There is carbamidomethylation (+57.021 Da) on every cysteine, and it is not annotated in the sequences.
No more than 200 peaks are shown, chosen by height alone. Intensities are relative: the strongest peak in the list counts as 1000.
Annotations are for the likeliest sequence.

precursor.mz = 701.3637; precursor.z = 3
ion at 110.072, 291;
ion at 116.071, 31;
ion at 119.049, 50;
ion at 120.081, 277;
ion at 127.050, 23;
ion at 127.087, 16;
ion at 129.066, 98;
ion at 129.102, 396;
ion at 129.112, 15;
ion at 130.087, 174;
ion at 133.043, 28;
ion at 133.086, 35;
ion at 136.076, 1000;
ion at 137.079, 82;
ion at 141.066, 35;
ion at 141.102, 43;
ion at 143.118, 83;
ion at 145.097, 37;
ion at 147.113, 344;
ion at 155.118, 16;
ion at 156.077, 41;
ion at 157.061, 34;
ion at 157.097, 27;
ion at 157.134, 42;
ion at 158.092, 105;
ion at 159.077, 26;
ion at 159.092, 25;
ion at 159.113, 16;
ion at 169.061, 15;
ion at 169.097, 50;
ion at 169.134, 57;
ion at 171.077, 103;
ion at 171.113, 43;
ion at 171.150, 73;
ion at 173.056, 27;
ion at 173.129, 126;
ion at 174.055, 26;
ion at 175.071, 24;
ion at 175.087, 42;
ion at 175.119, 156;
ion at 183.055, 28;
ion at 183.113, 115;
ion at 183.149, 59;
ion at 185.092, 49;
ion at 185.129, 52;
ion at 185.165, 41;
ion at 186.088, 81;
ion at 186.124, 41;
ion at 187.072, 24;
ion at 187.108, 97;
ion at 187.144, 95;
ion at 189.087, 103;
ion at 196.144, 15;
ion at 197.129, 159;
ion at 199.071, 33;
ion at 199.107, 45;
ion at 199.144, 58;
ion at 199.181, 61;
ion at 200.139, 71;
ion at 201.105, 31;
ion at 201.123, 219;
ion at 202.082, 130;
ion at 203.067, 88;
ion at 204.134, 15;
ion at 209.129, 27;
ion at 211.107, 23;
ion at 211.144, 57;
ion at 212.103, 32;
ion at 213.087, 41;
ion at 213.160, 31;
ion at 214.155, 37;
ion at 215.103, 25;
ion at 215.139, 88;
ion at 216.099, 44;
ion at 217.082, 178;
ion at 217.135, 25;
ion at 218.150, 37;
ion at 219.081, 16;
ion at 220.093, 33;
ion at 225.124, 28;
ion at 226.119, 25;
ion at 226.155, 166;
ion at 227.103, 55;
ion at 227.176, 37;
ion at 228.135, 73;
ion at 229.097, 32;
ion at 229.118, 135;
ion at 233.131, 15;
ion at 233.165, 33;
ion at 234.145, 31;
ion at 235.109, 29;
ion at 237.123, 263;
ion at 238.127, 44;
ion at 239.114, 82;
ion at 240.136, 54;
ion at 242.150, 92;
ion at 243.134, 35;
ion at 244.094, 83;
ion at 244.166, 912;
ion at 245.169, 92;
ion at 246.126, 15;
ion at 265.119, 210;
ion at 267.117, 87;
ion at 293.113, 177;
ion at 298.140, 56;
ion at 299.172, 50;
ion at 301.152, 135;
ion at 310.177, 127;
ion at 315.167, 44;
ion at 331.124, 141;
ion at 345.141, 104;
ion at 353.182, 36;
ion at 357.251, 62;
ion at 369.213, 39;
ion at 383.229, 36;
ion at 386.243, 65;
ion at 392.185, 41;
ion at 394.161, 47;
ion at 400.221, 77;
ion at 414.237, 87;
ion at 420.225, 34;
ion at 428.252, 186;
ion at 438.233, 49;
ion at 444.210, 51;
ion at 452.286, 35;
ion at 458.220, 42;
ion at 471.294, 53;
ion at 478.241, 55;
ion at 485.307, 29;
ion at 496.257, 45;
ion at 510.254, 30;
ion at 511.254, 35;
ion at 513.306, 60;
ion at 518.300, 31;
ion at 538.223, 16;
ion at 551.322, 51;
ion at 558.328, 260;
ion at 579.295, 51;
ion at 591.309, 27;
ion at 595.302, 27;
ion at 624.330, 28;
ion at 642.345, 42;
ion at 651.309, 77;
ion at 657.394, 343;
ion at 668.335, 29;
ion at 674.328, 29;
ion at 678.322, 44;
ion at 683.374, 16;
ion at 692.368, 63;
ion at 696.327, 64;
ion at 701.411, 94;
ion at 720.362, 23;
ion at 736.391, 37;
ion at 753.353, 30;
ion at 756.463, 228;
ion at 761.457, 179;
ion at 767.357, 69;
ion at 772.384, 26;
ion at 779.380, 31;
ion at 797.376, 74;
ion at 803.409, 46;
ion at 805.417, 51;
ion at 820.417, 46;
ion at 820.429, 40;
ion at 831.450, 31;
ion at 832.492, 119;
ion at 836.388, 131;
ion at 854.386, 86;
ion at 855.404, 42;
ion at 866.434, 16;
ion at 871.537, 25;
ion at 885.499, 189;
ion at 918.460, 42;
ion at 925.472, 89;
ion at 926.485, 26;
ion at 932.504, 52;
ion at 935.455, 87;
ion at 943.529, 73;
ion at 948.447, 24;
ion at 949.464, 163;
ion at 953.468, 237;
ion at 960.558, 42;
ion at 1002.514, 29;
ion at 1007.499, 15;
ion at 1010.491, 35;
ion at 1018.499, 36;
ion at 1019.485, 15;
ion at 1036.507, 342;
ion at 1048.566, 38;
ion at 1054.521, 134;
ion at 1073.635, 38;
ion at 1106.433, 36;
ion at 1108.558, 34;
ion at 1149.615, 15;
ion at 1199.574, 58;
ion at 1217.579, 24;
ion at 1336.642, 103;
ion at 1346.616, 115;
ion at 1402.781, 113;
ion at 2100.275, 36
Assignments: 147.113 (y1 +K); 244.166 (y2 +P); 357.251 (y3 +I); 471.294 (y4 +N); 558.328 (y5 +S); 657.394 (y6 +V); 756.463 (y7 +V); 885.499 (y8 +E); 1048.566 (y9 +Y); 1149.615 (y10 +T); 217.082 (b2 +TD); 345.141 (b3 +Q); 458.220 (b4 +L); 696.327 (b6 +TH); 797.376 (b7 +T); 953.468 (b9 +GV); 1054.521 (b10 +T); 1217.579 (b11 +Y); 1346.616 (b12 +E); 129.102 (y1-H2O); 130.087 (y1-NH3); 226.155 (y2-H2O); 199.071 (b2-H2O); 678.322 (b6-H2O); 779.380 (b7-H2O); 836.388 (b8-H2O); 935.455 (b9-H2O); 1036.507 (b10-H2O); 1199.574 (b11-H2O); 189.087 (a2); 668.335 (a6); 925.472 (a9); 141.066 (int(TG-H2O)); 157.097 (int(GV)); 159.077 (int(TG)); 159.113 (int(VS-CO)); 169.097 (int(VS-H2O)); 171.150 (int(VV-CO)); 173.129 (int(VT-CO)); 183.113 (int(VT-H2O)); 183.149 (int(IP-CO)); 187.108 (int(VS)); 187.144 (int(LT-CO)); 197.129 (int(LT-H2O)); 199.144 (int(VV)); 200.139 (int(NI-CO)); 201.123 (int(VT)); 202.082 (int(SN)); 211.107 (int(EV-H2O)); 211.144 (int(IP)); 214.155 (int(QL-CO)); 215.139 (int(LT)); 216.099 (int(DQ-CO)); 228.135 (int(NI)); 229.118 (int(EV)); 237.123 (int(TY-CO)); 239.114 (int(TH)); 242.150 (int(QL)); 244.094 (int(DQ)); 265.119 (int(TY)); 293.113 (int(YE)); 301.152 (int(VSN)); 315.167 (int(SNI)); 392.185 (int(YEV)); 394.161 (int(TYE)); 400.221 (int(VVSN)); 414.237 (int(VSNI)); 110.072 (immonium H); 136.076 (immonium Y); 137.079 (immonium Y isotope); 238.127 (int(TY-CO) isotope); 245.169 (y2 isotope); 926.485 (a9 isotope)
Best candidate: TDQLTHTGVTYEVVSNIPK
Certainty: 0.99
Other contenders: n/a
Calculated mass: 2101.0691 Da; Bond coverage: 15 of 18; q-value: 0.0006; Precursor neutral mass: 2101.069 Da; Residues whose order the peaks leave open: T1-D2, T5-H6, G8-V9

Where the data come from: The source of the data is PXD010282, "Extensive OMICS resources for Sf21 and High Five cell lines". Organisms in this study: Spodoptera frugiperda and Trichoplusia ni. Sample details: strain: Sf21; material: cells; extract: tryptic peptides, high pH reversed-phase prefractionated; method: MaxQuant Andromeda peak list, HCD FTMS. Protease for the digest: trypsin. Processing: isotope clusters collapsed and converted to charge 1; other peaks left as measured.